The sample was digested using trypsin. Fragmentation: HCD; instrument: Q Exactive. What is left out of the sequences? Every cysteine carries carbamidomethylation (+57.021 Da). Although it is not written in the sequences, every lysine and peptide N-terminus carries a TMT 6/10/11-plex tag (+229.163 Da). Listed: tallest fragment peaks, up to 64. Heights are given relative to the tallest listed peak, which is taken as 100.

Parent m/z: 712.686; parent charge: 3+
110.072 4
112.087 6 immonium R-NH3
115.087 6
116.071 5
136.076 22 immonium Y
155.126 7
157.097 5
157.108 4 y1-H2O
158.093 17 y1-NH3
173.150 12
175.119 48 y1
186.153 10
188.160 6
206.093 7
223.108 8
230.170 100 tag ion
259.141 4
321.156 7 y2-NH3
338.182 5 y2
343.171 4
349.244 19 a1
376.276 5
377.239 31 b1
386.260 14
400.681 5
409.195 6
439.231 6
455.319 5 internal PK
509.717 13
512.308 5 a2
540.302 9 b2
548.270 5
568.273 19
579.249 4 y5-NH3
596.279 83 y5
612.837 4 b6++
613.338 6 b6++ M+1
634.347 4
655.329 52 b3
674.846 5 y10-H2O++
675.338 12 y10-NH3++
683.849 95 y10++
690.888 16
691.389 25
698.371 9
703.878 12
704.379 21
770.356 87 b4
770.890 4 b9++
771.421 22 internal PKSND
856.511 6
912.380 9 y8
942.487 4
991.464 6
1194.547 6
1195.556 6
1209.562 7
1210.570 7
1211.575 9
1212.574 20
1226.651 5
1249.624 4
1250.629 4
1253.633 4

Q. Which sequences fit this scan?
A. {"FYDDPKSNDGNSYR": "high, 99%"}

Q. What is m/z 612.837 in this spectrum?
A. The ion b6++ gives the peak at m/z 612.837; it corresponds to the first 6 residues (FYDDPK), charge 2+.